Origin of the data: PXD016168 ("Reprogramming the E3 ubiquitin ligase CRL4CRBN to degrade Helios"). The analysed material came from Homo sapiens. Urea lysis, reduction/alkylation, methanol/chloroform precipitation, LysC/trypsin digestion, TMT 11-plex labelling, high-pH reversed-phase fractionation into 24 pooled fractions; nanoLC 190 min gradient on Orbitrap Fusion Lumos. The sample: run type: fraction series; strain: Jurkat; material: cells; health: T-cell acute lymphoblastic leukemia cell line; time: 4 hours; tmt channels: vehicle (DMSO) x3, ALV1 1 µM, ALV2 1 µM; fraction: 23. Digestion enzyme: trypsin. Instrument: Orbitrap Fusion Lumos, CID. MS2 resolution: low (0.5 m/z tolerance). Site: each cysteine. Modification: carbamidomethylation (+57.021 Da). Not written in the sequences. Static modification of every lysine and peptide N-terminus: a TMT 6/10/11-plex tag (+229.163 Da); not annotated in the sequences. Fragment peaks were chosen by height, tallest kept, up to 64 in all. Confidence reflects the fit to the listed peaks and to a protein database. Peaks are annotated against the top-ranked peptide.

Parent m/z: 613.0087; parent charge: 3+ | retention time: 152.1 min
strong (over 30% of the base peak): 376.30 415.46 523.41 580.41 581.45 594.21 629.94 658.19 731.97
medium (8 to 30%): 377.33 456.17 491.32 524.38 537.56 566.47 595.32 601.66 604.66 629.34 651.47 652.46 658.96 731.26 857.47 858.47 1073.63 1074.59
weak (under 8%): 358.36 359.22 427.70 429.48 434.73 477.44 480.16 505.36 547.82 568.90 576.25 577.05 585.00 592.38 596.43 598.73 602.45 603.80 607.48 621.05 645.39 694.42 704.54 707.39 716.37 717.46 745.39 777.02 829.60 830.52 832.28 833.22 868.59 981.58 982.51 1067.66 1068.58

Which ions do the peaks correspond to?
358.36 is y1-18, 376.30 is y1, 377.33 is y1 isotope, 415.46 is b6^2, 523.41 is y2, 524.38 is y2 isotope, 537.56 is b8^2, 580.41 is y3, 581.45 is y3 isotope, 594.21 is b9^2, 629.34 is b10^2, 645.39 is b4, 651.47 is y4, 658.19 is b11^2, 716.37 is b5, 829.60 is b6, 1073.63 is b8

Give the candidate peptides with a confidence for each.
ESAQAIEDLAGFK
Match confidence: 99%

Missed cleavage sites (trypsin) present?
None present.